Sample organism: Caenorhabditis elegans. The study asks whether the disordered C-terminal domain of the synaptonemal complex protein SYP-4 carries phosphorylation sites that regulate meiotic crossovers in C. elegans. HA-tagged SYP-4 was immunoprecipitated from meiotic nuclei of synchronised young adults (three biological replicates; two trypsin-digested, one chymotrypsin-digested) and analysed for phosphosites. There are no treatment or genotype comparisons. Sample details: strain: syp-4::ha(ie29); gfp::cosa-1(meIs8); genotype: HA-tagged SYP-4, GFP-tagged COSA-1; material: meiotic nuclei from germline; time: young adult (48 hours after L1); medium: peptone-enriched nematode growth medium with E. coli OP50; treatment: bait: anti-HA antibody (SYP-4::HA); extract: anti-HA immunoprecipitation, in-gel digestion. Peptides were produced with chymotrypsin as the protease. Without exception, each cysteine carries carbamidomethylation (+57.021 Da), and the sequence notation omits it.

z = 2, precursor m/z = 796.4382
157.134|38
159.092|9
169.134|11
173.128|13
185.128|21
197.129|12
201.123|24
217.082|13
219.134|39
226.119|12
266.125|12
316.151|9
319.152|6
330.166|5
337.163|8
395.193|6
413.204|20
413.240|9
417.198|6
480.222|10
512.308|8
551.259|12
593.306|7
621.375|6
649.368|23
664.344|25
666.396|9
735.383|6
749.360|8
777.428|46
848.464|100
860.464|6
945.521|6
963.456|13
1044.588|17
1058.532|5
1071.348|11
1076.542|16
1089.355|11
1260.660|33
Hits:
1) AIIDVHQAPVTDISL: near certain, 99%
Elemental formula: C71H118N18O23
Monoisotopic mass: 1590.8617 Da
Cleavages seen: 10 of 14
Source protein: Pre-mRNA-processing factor 19 (prp-19, Q10051)
Cleavage: one end was not made by the enzyme
Interpreted peaks:
157.134|38 <a2>
159.092|9 <n/a>
169.134|11 <int. PV-CO>
173.128|13 <n/a>
185.128|21 <b2>
197.129|12 <int. PV>
201.123|24 <y2-H2O>
217.082|13 <int. TD>
219.134|39 <y2>
226.119|12 <n/a>
266.125|12 <int. HQ>
316.151|9 <int. VTD>
319.152|6 <n/a>
330.166|5 <int. TDI>
337.163|8 <int. HQA>
395.193|6 <n/a>
413.204|20 <int. PVTD>
413.240|9 <b4>
417.198|6 <int. TDIS>
480.222|10 <int. DVHQ>
512.308|8 <b5>
551.259|12 <n/a>
593.306|7 <n/a>
621.375|6 <a6>
649.368|23 <b6>
664.344|25 <n/a>
666.396|9 <n/a>
735.383|6 <n/a>
749.360|8 <n/a>
777.428|46 <b7>
848.464|100 <b8>
860.464|6 <n/a>
945.521|6 <b9>
963.456|13 <n/a>
1044.588|17 <b10>
1058.532|5 <n/a>
1071.348|11 <n/a>
1076.542|16 <n/a>
1089.355|11 <n/a>
1260.660|33 <b12>